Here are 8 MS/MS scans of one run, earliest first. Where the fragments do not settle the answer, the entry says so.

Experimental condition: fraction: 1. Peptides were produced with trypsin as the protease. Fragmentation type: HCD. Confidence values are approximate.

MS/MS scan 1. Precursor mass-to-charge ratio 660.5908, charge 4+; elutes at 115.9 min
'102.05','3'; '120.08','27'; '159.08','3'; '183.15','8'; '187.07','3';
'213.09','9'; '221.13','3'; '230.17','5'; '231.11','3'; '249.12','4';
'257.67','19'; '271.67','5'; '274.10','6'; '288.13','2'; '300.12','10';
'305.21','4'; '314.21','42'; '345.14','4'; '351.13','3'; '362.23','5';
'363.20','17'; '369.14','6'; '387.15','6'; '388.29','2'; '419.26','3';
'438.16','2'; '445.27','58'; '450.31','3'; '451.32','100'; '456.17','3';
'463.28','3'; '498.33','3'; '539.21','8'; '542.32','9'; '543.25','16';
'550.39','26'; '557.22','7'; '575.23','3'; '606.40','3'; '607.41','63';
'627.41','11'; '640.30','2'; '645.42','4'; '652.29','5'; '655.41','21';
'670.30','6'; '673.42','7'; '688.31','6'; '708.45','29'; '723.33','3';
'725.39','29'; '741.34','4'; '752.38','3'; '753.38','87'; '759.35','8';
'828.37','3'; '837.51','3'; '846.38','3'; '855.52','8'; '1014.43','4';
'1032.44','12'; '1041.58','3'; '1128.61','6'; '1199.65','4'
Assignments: 451.32 is y1, 753.38 is b4, 607.41 is y3, 445.27 is b2-H3PO4, 708.45 is y4, 725.39 is a4, 120.08 is Imm-F, 550.39 is y2, 655.41 is b4-H3PO4, 543.25 is b2, 300.12 is internal PDS, 542.32 is b3-H3PO4, 213.09 is internal PD, 855.52 is y5, 274.10 is internal SGE, 1128.61 is y8, 387.15 is internal PDSS, 362.23 is b1, 249.12 is internal FT, 305.21 is whole tag, 1199.65 is y9, 345.14 is internal ASGE, 231.11 is internal FT-H2O, 187.07 is internal GE, 159.08 is internal AS, 1041.58 is y7, 575.23 is internal PDSSST, 221.13 is internal FT-CO, 102.05 is Imm-E, 837.51 is y5-H2O, 419.26 is y5-H2O++, 640.30 is b3
Peptide matches:
#1 [TMTpro]-GT[Phospho]PIPDSSSTLASGEFTGVK[TMTpro] 0.99

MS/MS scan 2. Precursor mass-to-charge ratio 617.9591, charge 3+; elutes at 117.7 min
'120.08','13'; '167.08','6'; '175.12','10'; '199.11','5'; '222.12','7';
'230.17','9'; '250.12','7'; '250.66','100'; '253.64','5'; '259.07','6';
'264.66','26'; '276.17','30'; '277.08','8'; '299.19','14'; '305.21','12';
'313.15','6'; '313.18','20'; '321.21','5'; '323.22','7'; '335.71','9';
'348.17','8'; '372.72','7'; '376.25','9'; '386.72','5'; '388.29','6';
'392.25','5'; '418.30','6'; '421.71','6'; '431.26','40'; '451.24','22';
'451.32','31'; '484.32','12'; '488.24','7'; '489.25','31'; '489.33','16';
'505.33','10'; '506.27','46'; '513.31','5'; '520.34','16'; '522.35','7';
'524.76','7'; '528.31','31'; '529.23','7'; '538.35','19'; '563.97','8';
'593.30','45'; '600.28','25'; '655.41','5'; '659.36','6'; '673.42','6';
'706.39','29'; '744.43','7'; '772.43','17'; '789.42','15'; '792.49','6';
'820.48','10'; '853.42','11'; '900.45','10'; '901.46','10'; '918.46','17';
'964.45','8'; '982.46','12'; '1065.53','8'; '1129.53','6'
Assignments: 506.27 is y4, 593.30 is y5, 431.26 is b2-H3PO4, 489.25 is y4-NH3, 528.31 is b3-H3PO4, 706.39 is y6, 772.43 is b5-H3PO4, 918.46 is y8-CH4SO, 789.42 is y7-CH4SO, 120.08 is Imm-F, 982.46 is y8, 305.21 is whole tag, 853.42 is y7, 901.46 is b6-H3PO4, 175.12 is y1, 964.45 is y8-H2O, 1065.53 is y9-CH4SO, 529.23 is b2, 1129.53 is y9, 253.64 is y4++
Peptide matches:
#1 [TMTpro]-GS[Phospho]PPFEM[Oxidation]LSPSFR 0.95

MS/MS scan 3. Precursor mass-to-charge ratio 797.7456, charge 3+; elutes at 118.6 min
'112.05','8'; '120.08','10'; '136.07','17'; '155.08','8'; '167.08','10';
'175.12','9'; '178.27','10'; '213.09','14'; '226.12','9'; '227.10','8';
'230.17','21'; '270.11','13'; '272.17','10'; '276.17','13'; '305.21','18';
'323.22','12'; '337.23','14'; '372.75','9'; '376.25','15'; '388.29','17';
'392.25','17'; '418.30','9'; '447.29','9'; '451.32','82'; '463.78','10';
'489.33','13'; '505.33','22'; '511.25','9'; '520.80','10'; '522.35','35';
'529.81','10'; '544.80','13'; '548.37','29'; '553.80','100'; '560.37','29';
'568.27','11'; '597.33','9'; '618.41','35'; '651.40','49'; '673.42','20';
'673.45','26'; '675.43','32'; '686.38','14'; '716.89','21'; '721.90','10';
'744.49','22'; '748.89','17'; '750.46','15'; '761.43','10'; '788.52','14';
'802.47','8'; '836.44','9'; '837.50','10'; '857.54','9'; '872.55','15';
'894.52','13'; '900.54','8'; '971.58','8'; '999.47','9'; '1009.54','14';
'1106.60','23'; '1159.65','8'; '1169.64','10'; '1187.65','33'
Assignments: 553.80 is y8++, 451.32 is y1, 651.40 is y3, 618.41 is b3, 522.35 is y2, 1187.65 is b9-H3PO4, 675.43 is b4, 1106.60 is y8, 505.33 is b2, 305.21 is whole tag, 392.25 is b1, 750.46 is y4, 788.52 is b5, 213.09 is internal PN[Deamidated], 1009.54 is y7, 544.80 is y8-H2O++, 894.52 is y6, 270.11 is internal PN[Deamidated]G, 837.50 is y5, 857.54 is b6-H3PO4, 971.58 is b7-H3PO4, 227.10 is internal EP
Peptide matches:
#1 [TMTpro]-SLLGLS[Phospho]NSEPN[Deamidated]GSVEAK[TMTpro] 0.90

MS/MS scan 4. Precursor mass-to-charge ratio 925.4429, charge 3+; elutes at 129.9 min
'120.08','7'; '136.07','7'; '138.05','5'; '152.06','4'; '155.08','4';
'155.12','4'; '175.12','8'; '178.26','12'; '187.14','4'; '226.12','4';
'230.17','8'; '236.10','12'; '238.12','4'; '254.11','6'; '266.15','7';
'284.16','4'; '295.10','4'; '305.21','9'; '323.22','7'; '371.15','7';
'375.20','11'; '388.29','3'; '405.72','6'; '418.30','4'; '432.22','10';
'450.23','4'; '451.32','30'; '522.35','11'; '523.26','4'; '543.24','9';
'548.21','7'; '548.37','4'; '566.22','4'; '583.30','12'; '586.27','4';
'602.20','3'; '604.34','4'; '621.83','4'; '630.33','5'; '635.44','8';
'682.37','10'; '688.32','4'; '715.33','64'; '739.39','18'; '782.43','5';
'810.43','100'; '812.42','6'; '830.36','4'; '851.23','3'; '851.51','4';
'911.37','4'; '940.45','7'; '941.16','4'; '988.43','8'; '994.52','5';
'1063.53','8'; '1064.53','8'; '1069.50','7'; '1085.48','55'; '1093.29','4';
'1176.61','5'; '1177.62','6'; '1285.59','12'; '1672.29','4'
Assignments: 810.43 is b5, 715.33 is y6, 1085.48 is y10, 739.39 is b4, 1285.59 is y12, 583.30 is b2, 375.20 is y3, 682.37 is b3, 543.24 is y10++, 305.21 is whole tag, 175.12 is y1, 1064.53 is b8-H3PO4 iso1, 1063.53 is b8-H3PO4, 988.43 is y9, 136.07 is Imm-Y, 371.15 is internal PGTD, 1177.62 is b9-H3PO4 iso1, 1176.61 is b9-H3PO4, 994.52 is b7, 782.43 is a5, 830.36 is y7, 566.22 is internal PSS[Phospho]IT, 155.08 is internal PG, 226.12 is internal PQ
Peptide matches:
#1 [TMTpro]-YDVGAPSS[Phospho]ITISLPGTDPQDAER isolated at M+1 0.80
#2 [TMTpro]-YDVGAPSSIT[Phospho]ISLPGTDPQDAER isolated at M+1 0.10
#3 [TMTpro]-YDVGAPS[Phospho]SITISLPGTDPQDAER isolated at M+1 0.10

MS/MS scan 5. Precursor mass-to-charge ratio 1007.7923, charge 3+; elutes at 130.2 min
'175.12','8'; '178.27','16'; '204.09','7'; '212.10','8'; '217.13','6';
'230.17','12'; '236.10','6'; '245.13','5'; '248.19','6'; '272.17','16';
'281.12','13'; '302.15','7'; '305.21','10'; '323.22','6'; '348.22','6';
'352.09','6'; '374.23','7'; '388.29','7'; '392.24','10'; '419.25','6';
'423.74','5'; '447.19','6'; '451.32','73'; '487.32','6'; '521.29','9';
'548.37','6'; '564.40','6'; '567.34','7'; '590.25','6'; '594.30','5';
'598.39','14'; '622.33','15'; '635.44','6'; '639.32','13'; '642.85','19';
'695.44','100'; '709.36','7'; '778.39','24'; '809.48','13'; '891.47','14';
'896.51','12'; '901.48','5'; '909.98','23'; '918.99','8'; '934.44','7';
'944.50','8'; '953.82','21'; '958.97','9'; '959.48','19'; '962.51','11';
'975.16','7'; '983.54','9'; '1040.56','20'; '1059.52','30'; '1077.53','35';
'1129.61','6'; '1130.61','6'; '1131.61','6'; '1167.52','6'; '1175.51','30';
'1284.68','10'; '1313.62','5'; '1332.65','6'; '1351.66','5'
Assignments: 695.44 is y3, 451.32 is y1, 1077.53 is b8-H3PO4, 1175.51 is b8, 778.39 is b5-H3PO4, 1040.56 is y7, 642.85 is y9++, 622.33 is b3, 891.47 is b6-H3PO4, 598.39 is y2, 809.48 is y4, 896.51 is y5, 962.51 is b7-H3PO4, 1284.68 is y9, 392.24 is b1, 305.21 is whole tag, 521.29 is b2, 983.54 is y6, 212.10 is internal PN, 302.15 is internal PFG, 709.36 is b4, 217.13 is internal PF-CO, 590.25 is internal PFGSSN, 352.09 is internal PSS[Phospho], 348.22 is y3++, 245.13 is internal PF
Peptide matches:
#1 [TMTpro]-SETSS[Phospho]IADPSS[Phospho]PNPFGSSNPFK[TMTpro] 0.80
#2 [TMTpro]-SETSS[Phospho]IADPS[Phospho]SPNPFGSSNPFK[TMTpro] 0.15

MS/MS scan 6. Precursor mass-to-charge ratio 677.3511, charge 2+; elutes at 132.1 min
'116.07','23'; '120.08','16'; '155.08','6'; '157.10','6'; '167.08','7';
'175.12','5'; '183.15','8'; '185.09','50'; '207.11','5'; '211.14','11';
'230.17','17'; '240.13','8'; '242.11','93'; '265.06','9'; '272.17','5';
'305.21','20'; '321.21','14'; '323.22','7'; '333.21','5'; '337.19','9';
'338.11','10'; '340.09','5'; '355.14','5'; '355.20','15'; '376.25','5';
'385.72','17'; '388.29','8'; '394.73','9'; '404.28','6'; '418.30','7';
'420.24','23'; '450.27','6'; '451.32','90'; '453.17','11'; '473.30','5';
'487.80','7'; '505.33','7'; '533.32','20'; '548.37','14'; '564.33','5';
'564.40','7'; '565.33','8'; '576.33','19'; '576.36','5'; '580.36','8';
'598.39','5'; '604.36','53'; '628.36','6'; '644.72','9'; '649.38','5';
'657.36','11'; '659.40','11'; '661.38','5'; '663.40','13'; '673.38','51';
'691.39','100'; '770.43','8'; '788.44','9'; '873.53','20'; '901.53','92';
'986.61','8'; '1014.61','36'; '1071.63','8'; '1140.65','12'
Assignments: 691.39 is b4, 242.11 is y3-H3PO4, 901.53 is b6, 604.36 is b3, 673.38 is b4-H2O, 185.09 is y2-H3PO4, 1014.61 is b7, 116.07 is y1, 420.24 is b1, 533.32 is b2, 305.21 is whole tag, 873.53 is a6, 355.20 is y4-H3PO4, 663.40 is a4, 1140.65 is b9-H3PO4, 211.14 is internal PL, 453.17 is y4, 338.11 is internal LGS[Phospho], 788.44 is b5, 265.06 is y2-H2O, 1071.63 is b8, 183.15 is internal PL-CO, 770.43 is b5-H2O, 565.33 is y6-H3PO4, 986.61 is a7, 505.33 is a2, 628.36 is precursor-H3PO4++, 576.36 is a3, 340.09 is y3
Peptide matches:
#1 [TMTpro]-DLASPLLGS[Phospho]P 0.99

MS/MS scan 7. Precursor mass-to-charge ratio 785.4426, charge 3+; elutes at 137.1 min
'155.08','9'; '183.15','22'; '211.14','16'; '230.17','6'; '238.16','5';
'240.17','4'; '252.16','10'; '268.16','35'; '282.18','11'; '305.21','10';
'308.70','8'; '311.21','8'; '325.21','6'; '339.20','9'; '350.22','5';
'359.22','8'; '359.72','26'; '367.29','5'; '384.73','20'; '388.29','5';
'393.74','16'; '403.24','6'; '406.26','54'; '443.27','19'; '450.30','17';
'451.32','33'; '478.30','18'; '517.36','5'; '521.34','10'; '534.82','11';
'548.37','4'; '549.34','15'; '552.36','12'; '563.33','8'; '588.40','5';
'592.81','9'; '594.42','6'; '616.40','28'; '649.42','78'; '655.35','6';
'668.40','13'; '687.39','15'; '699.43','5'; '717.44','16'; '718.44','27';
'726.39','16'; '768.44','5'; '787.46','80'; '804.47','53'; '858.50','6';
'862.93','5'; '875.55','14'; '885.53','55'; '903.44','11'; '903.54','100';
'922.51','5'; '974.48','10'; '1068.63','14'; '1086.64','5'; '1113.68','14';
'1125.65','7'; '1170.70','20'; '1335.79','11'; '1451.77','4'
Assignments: 903.54 is b6, 649.42 is y3, 885.53 is b6-H2O, 406.26 is b1, 804.47 is b5, 268.16 is internal PLG, 451.32 is y1, 616.40 is b3, 718.44 is y4-H3PO4, 359.72 is y4-H3PO4++, 183.15 is internal PI-CO, 1170.70 is b9, 478.30 is internal PLGPL, 211.14 is internal PI, 726.39 is y11++, 717.44 is b4, 549.34 is internal PLGPLA, 1113.68 is b8, 875.55 is a6, 552.36 is y2, 282.18 is internal PLA, 903.44 is y5, 305.21 is whole tag, 974.48 is y6, 592.81 is y8++, 155.08 is internal GP, 339.20 is internal GPLA, 403.24 is y5-H3PO4++, 325.21 is y3++, 1086.64 is y8-H3PO4, 588.40 is a3, 699.43 is b4-H2O, 1451.77 is y11
Peptide matches:
#1 [TMTpro]-TPITSVPLGPLASS[Phospho]PTK[TMTpro] 0.98

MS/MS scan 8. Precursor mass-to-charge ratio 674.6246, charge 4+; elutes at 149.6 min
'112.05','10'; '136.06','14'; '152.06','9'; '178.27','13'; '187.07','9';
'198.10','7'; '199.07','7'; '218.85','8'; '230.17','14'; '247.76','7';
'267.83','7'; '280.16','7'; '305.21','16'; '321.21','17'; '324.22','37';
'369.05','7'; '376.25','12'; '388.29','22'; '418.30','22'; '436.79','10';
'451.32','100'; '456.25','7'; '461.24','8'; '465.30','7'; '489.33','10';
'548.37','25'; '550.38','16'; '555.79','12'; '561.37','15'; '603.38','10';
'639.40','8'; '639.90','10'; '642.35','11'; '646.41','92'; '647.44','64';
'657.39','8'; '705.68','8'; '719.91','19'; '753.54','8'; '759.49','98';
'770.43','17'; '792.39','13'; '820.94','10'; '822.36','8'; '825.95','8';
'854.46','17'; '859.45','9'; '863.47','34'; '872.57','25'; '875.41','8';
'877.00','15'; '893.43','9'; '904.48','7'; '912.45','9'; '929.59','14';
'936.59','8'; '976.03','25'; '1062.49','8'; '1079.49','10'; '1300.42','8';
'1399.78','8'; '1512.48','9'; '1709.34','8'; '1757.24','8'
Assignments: 451.32 is y1, 759.49 is b4, 646.41 is b3, 647.44 is y3, 324.22 is y3++, 872.57 is b5, 418.30 is b1, 550.38 is y2, 305.21 is whole tag, 929.59 is b6, 639.90 is y6-H3PO4++ iso1, 187.07 is internal GE, 639.40 is y6-H3PO4++
Peptide matches:
#1 [TMTpro]-ILDILGETC[Carbamidomethyl]K[TMTpro]S[Phospho]EPVK[TMTpro] isolated at M+1 0.85
#2 something unlisted 0.15